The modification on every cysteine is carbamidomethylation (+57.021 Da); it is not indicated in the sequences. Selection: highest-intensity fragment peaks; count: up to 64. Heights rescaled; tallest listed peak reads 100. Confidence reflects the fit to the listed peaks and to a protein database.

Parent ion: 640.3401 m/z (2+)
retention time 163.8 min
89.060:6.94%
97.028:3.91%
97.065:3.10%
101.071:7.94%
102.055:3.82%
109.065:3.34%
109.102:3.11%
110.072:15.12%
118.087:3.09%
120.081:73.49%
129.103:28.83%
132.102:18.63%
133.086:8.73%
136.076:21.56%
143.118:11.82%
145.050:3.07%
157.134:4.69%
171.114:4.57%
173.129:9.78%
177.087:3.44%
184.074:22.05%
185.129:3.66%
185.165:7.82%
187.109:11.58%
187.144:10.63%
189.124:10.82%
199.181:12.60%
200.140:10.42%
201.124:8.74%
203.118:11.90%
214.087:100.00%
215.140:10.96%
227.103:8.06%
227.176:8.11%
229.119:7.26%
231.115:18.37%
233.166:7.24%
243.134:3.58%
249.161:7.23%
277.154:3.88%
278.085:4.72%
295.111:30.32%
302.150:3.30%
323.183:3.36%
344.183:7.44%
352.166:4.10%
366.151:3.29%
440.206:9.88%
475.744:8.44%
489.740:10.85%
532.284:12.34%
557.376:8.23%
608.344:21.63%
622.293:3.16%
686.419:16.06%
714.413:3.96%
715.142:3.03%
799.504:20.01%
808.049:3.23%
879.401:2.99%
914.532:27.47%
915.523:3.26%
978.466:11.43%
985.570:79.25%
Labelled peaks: 132.102 y1, 189.124 y2, 557.376 y5, 686.419 y6, 799.504 y7, 914.532 y8, 985.570 y9, 295.111 b2, 366.151 b3, 879.401 b7, 440.206 b7^2, 978.466 b8, 489.740 b8^2, 171.114 y2-H2O, 231.115 b2-CH4SO, 302.150 b3-CH4SO, 608.344 parent-CH4SO^2, 102.055 immonium E, 120.081 immonium F
Candidates, best first: {"FM(+15.99)ADLERVLGL": "99%"}
Mods: oxidation on M2 | Intensity explained: 45% | Bond coverage: 9 of 10 | Protein match: Protein Shroom1 (SHROOM1, Q2M3G4) | Species: Homo sapiens | Order taken from the database: F1-M2

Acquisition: This one is from Homo sapiens. Sample conditions: material: glioblastoma cell line cells. Fragmentation by HCD.